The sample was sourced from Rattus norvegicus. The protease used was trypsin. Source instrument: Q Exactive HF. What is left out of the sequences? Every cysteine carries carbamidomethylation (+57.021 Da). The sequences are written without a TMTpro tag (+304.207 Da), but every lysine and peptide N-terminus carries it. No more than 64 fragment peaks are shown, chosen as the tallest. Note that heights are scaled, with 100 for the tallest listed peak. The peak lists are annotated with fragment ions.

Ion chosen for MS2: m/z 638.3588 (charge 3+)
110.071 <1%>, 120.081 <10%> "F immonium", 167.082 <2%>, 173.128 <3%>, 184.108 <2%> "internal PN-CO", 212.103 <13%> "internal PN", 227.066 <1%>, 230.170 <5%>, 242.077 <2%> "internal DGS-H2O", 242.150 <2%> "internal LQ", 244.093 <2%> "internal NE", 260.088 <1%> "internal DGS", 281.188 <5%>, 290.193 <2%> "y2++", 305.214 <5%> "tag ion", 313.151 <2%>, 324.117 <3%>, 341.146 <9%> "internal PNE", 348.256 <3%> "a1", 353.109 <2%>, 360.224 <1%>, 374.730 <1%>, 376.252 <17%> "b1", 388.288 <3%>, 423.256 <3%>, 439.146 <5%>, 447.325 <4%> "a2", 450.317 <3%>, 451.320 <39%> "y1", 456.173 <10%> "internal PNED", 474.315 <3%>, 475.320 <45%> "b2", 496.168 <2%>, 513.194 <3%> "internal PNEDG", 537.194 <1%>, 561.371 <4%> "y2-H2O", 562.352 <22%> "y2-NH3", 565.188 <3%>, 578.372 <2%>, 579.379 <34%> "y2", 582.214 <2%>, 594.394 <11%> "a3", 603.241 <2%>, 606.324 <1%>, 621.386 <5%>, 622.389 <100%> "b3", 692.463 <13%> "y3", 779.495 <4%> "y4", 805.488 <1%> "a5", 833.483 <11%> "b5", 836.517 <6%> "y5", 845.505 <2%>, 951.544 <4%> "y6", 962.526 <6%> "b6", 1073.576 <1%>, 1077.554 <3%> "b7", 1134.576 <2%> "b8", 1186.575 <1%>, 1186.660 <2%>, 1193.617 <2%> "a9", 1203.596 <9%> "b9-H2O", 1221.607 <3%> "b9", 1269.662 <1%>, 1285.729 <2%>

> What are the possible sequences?
AVFPNEDGSLQK
Probability correct: 0.99
Runners-up: none

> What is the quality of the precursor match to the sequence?
Theory gives m/z 638.3590; the error is then -0.3 ppm.

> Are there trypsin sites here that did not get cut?
Missed cleavages: none.